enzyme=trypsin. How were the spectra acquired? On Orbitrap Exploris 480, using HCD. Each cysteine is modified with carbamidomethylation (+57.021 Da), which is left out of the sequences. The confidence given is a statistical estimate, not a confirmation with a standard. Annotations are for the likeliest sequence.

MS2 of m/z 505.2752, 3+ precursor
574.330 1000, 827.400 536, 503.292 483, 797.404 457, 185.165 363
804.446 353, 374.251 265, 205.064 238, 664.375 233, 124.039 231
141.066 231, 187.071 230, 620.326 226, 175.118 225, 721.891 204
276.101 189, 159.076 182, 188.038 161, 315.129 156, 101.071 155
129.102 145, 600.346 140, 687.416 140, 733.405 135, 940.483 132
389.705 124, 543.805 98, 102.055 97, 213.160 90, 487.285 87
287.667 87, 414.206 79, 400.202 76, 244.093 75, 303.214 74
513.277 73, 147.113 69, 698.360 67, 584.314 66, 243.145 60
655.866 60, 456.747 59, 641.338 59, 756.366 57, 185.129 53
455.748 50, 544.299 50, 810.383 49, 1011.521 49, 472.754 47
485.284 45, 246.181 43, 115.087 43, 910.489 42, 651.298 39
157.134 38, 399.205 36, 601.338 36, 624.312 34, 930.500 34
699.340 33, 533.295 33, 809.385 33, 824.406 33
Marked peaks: y1 +R = 175.118, y2 +K = 303.214, y3 +A = 374.251, y4 +E = 503.292, y5 +A = 574.330, y5++ = 287.667, y6 +L = 687.416, y8 +NE = 930.500, y9++ +R = 543.805, y10++ +I = 600.346, y11++ +Q = 664.375, y12++ +D = 721.891, b2 +AD = 187.071, b3 +Q = 315.129, b5 +IR = 584.314, b6 +N = 698.360, b7 +E = 827.400, b7++ = 414.206, b8 +L = 940.483, b9 +A = 1011.521, y4-H2O = 485.284, y4-H2O++ = 243.145, y8-H2O++ = 456.747, y11-NH3++ = 655.866, b7-H2O = 809.385, a2 = 159.076, internal-LA-CO = 157.134, internal-LA = 185.129, internal-DQ = 244.093, internal-DQIR = 513.277, imm Q = 101.071, imm E = 102.055
Top candidate: ADQIRNELAEAKR
Probability: 99%
PTMs: none; Calculated monoisotopic mass: 1512.8009 Da; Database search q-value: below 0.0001; Observed mass: 1512.804 Da; Order not shown by the fragments: none
Looks chimeric with: GM[Oxidation]ALSTGEVK (2+, m/z 504.76): y1 = 147.113, b2 = 205.064, y2 = 246.181, b3 = 276.101, y5 = 533.295, y6 = 620.326, y7 = 733.405, y8 = 804.446